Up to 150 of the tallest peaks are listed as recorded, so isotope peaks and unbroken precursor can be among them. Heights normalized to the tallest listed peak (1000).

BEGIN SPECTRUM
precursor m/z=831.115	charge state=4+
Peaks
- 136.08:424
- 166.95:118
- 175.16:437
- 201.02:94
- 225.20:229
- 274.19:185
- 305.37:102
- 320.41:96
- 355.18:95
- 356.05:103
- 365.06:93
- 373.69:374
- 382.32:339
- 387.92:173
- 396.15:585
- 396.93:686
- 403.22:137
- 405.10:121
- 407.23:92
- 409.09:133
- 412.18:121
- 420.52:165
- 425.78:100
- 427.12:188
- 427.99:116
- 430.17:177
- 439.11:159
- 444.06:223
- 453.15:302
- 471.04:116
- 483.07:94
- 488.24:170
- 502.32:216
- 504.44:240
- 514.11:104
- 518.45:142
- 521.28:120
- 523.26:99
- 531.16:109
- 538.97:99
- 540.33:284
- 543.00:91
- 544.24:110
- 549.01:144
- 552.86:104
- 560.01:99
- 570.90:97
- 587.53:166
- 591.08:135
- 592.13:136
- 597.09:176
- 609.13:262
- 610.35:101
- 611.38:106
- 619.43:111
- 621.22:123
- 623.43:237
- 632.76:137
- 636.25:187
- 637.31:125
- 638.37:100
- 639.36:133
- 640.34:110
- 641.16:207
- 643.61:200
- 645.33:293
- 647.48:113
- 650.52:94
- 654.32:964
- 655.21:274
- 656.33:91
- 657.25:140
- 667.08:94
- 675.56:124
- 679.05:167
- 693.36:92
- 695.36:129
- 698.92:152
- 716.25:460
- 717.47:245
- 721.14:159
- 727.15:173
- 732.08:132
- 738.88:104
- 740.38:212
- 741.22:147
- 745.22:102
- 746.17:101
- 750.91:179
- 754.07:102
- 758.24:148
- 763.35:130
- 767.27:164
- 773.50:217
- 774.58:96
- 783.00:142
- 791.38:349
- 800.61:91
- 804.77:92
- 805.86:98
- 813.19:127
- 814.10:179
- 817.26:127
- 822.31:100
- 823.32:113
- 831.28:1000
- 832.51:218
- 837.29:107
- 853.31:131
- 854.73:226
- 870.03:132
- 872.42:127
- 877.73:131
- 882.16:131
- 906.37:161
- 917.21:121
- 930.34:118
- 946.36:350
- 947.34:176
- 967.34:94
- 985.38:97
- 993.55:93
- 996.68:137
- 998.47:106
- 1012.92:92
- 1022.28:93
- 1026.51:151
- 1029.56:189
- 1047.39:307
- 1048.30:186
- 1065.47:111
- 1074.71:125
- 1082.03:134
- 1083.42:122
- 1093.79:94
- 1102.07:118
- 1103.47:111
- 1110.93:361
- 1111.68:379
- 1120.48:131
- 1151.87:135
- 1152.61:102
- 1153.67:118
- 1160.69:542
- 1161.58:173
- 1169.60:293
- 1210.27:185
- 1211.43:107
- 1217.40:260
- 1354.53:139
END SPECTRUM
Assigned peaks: y1 (175.16), y2 (274.19), y3 (403.22), y4 (531.16), y5 (645.33), y6 (716.25), y8 (946.36), y9 (1047.39), y12 (1354.53), b2 (225.20), b4 (427.12), b5 (540.33), b6 (654.32), b7 (791.38), b7++ (396.15), b8++ (453.15), b18++ (1012.92), y20-H3PO4++ (1110.93), Y immonium (136.08), b6 isotope (655.21), y8 isotope (947.34), y9 isotope (1048.30)
Candidate: HSSDINHLVTQGRES[+79.9663]PEGSYTDDANQEVR 0.85; alternatively HSSDINHLVT[+79.9663]QGRESPEGSYTDDANQEVR 0.10; alternatively HSSDINHLVTQGRESPEGS[+79.9663]YTDDANQEVR 0.05
PTMs: phosphorylation on S15
Calculated monoisotopic mass: 3320.4331 Da
Residues the ladder does not order: H1-S2, S3-D4, V9-E17, S19-Y20

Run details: Source species: Mus musculus. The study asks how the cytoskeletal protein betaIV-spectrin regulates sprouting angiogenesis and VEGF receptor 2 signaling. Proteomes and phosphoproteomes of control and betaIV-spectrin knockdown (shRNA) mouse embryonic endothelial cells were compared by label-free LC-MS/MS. Acquisition instrument: Orbitrap Fusion Lumos. The fragment scans are low resolution (about ±0.5 m/z).